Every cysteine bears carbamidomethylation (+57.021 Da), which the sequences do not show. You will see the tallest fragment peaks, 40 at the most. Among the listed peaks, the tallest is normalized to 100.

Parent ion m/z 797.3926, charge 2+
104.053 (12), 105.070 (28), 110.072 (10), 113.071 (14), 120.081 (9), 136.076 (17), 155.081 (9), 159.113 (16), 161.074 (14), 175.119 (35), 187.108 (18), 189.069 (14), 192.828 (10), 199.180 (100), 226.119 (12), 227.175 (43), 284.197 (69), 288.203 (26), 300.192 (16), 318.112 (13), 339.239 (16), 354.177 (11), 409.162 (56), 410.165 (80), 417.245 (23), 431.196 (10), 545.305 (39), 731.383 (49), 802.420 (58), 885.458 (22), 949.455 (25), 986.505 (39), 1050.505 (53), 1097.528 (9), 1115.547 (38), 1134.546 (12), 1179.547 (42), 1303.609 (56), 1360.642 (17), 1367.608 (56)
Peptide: LLGMETM(ox)AWQEIR
Assignment confidence: 0.99
Mods: oxidation on M7 | Theoretical neutral mass: 1592.7691 Da | Intensity explained: 70% | Bond coverage: 11 of 12 | Protein's organism: Homo sapiens | Order not fixed by the main ion series: none
Assignments:
- 104.05: M immonium
- 161.07: int(GM-28)
- 175.12: y1
- 189.07: int(GM)
- 199.18: a2
- 227.18: b2
- 284.20: b3
- 288.20: y2
- 318.11: int(GME)
- 417.25: y3
- 431.20: int(LGME)
- 545.31: y4
- 731.38: y5
- 802.42: y6
- 885.46: y7-64
- 949.46: y7
- 986.51: y8-64
- 1050.51: y8
- 1115.55: y9-64
- 1179.55: y9
- 1303.61: y11-64
- 1367.61: y11

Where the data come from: Sample species: Homo sapiens. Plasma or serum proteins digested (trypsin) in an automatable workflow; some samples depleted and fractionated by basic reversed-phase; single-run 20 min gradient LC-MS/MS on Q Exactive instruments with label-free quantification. Recorded for this sample: extract: depleted plasma, basic reversed-phase peptide fraction; fraction: 3. The proteins had been digested by trypsin. Fragmentation mode: HCD.